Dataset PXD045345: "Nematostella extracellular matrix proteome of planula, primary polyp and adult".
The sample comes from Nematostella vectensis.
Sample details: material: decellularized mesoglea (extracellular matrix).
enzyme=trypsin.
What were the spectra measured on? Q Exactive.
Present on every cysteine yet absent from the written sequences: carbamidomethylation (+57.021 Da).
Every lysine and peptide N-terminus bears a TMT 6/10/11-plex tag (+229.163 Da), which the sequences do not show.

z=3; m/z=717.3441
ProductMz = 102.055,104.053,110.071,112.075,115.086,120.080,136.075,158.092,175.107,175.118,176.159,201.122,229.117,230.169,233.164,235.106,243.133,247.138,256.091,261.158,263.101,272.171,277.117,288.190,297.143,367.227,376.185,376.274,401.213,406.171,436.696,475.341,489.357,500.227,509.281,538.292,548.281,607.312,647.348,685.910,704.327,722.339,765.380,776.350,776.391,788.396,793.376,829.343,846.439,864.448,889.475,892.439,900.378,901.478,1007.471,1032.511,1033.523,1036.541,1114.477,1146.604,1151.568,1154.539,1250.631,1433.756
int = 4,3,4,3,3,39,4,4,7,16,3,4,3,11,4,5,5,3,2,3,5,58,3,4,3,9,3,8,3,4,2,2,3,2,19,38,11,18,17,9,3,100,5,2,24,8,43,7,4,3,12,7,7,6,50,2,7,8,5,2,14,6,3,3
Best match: none found
Precursor neutral mass: 2149.010 Da